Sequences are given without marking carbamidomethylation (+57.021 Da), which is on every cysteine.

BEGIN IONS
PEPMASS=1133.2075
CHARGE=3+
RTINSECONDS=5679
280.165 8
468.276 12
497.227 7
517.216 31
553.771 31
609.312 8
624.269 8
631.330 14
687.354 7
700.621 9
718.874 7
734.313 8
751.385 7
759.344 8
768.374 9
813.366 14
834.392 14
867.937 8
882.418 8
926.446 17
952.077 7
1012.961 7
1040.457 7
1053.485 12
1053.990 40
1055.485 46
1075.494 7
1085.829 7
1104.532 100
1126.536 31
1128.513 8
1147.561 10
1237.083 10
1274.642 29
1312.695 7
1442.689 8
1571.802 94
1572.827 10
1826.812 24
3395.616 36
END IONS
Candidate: TQEASPQALEAFQDFYPTVGLPADM(+15.99)VAM(+15.99)LPK - probable
Mods: oxidation on M25 and oxidation on M28
Formula: C152H233N35O49S2
Theoretical neutral mass: 3396.6258 Da
Intensity explained: 63%
Source protein: Lipocalin 15 (LCN15, A0AAA9T3V5)
Position in protein: 142-172
Protein's organism: Bos taurus
Assignments: y10+ 1104.532; y15+ 1571.802; b10+ 1055.485; y19-H2O++ 1053.990; b11+ 1126.536; b5+ 517.216; y12+ 1274.642; b16+ 1826.812; b9+ 926.446; b8+ 813.366; int(PTVGL) 468.276; y16++ 867.937; y11++ 609.312; y13++ 687.354

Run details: Sample: Bos taurus. Embryo pools lysed, reduced, alkylated and Trypsin/LysC digested with PreOmics iST kit; one embryo-equivalent (~300 ng) on Aurora C18 nanoLC column, 120 min gradient, timsTOF Pro DDA-PASEF; spectral counting quantification. Proteolysis was carried out with trypsin. The measurements were made on timsTOF Pro.